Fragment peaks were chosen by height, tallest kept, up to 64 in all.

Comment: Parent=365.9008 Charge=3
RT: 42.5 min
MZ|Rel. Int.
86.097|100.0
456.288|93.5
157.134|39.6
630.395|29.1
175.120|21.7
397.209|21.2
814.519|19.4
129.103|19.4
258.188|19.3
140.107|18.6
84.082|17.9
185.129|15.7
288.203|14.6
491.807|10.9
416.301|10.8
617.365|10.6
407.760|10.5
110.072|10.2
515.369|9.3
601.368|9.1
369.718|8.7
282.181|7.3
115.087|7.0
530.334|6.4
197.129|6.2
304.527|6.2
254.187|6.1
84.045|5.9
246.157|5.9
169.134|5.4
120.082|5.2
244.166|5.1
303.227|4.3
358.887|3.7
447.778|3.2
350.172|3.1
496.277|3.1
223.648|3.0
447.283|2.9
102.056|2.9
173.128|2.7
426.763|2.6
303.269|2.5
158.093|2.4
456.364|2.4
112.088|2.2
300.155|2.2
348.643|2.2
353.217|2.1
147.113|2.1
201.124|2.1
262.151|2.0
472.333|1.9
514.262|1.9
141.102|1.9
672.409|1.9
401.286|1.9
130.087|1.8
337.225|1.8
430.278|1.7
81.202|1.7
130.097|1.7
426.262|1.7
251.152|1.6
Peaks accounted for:
m/z 84.082: imm K-NH3
m/z 86.097: imm L/I
m/z 112.088: imm R-NH3
m/z 157.134: a2
m/z 158.093: y1-NH3
m/z 175.120: y1
m/z 185.129: b2
m/z 254.187: a3
m/z 258.188: y4(2+)
m/z 282.181: b3
m/z 288.203: y2
m/z 300.155: K[Propionyl]D internal
m/z 304.527: y7(3+)
m/z 353.217: APK[Propionyl] internal
m/z 397.209: PK[Propionyl]D internal
m/z 407.760: y6(2+)
m/z 416.301: y3
m/z 447.283: y7-H2O(2+)
m/z 447.778: y7-NH3(2+)
m/z 456.288: y7(2+)
m/z 491.807: y8(2+)
m/z 496.277: PK[Propionyl]DV internal
m/z 515.369: y4
m/z 630.395: y5
m/z 814.519: y6
Call: LAPK[Propionyl]DVKIR
Assignment confidence: high
Molecular formula: C50H90N14O13 | Calculated mass: 1094.6812 Da | Error: -0.6 ppm | Protein match: Alpha-centractin (ACTR1A, P61163) | Residues whose order the peaks leave open: none

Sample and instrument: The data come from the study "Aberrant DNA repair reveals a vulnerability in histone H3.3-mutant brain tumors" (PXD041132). organism=Homo sapiens. Total extracts run on SDS-PAGE; histone and SNAP-H3.3 bands excised, propionylated, trypsin digested, C8 StageTip cleaned; C18 nanoLC 50-min gradient, Q Exactive HF DDA top10. Conditions of this sample: strain: U2OS; material: cells (histone gel bands from total extract). Protein cleavage by trypsin. Instrument: Q Exactive HF (fragmentation by HCD).